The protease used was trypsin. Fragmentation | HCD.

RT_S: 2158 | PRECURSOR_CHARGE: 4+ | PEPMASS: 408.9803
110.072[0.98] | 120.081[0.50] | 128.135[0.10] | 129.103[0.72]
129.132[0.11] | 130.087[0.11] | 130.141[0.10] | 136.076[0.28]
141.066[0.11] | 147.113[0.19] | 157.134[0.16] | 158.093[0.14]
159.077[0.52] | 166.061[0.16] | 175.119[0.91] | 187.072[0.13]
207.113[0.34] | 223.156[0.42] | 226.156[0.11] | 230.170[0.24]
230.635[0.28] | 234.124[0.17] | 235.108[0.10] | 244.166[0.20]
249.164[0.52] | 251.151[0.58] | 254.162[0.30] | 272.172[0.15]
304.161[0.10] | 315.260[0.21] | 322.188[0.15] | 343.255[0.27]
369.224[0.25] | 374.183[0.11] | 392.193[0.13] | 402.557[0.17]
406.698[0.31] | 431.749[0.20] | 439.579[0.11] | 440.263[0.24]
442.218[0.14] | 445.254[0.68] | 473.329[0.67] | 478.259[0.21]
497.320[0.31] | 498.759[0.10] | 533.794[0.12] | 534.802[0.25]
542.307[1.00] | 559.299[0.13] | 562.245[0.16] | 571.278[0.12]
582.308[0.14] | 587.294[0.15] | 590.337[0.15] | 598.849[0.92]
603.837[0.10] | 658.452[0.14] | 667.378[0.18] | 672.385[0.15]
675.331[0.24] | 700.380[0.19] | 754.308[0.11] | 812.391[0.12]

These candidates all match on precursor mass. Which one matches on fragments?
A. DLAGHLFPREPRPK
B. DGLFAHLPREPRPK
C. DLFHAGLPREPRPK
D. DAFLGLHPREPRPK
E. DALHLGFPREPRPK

Option E.

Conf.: confident, 99%
Fragment matches: 110.07 = immonium H, 120.08 = immonium F, 129.10 = y1-18, 130.09 = y1-17, 147.11 = y1, 159.08 = a2, 187.07 = b2, 223.16 = internal LH-28, 226.16 = y2-18, 244.17 = y2, 249.16 = y4(2+), 251.15 = internal LH, 254.16 = internal PR, 304.16 = b6(2+), 322.19 = internal ALH, 431.75 = y7-17(2+), 440.26 = y7(2+), 445.25 = y11(3+), 497.32 = y4, 533.79 = y9-17(2+), 542.31 = y9(2+), 590.34 = y10-17(2+), 598.85 = y10(2+), 667.38 = y11(2+)